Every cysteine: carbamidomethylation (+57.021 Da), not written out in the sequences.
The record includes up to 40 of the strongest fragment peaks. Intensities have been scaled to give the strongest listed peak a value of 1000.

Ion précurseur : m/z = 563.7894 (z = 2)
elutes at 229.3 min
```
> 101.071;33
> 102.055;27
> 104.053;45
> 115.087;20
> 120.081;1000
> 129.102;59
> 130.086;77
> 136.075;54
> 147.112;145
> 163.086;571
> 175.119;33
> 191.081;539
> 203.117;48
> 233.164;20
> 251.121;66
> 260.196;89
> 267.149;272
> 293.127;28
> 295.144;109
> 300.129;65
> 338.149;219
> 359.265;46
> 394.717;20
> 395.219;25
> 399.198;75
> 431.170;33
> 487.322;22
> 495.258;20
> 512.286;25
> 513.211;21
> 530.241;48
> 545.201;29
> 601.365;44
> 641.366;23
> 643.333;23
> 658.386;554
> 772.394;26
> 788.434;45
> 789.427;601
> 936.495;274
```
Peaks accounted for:
147.112 → y1
260.196 → y2
359.265 → y3
487.322 → y4
601.365 → y5
658.386 → y6
789.427 → y7
395.219 → y7^2
936.495 → y8
191.081 → b1
338.149 → b2
129.102 → y1-18
130.086 → y1-17
641.366 → y6-17
772.394 → y7-17
163.086 → a1
300.129 → GNQ internal
399.198 → GNQV internal
431.170 → MGNQ internal
101.071 → immonium Q
104.053 → immonium M
120.081 → immonium F
Best hit: [+43.0058]-FFMGNQVLK (confidence 99%)
PTMs: carbamylation on the N-terminus
Molecular formula: C52H79N13O13S
Calculated monoisotopic mass: 1125.5641 Da
Share of listed intensity explained: 83%
Protein's organism: Homo sapiens
Residues the ladder does not order: none

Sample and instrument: Species of origin: Homo sapiens. Conditions of this sample: material: cell line; strain: 59M. The digesting enzyme was trypsin. Tandem mass spectra were obtained by HCD.